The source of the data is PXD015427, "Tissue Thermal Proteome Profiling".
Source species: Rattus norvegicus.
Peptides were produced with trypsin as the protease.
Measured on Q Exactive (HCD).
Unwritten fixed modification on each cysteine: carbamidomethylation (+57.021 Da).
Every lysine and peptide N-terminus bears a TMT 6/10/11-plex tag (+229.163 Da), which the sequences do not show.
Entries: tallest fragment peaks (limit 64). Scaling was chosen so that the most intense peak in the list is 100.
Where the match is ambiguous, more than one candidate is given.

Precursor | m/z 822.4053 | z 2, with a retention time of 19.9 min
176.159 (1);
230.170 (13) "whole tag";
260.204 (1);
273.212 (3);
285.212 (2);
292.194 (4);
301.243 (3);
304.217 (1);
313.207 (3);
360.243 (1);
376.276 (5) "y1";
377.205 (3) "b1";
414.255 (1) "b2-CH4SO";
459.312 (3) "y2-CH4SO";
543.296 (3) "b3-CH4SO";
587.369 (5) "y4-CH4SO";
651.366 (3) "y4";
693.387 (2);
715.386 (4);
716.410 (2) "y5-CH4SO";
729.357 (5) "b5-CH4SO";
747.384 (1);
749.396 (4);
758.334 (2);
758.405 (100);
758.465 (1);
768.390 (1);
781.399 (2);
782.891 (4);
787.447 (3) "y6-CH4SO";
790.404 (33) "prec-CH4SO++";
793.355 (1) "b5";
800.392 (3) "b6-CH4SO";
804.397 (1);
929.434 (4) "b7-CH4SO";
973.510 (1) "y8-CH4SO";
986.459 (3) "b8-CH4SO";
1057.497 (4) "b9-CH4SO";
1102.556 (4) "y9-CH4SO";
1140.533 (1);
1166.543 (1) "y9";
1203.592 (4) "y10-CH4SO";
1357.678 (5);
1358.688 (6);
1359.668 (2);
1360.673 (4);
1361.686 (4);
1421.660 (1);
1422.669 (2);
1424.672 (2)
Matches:
- M[+15.9949]TEGEAEGAM[+15.9949]K (0.90)
Modified residues: oxidation on M1 and oxidation on M10; Elemental formula: C61[13C]8H116N14[15N]2O25S2; Theoretical neutral mass: 1642.7948 Da; Error: +0.8 ppm; Matched intensity: 38%; Bonds covered: 5 of 10; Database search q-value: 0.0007; Residues the ladder does not order: E3-E5, A6-E7, G8-M10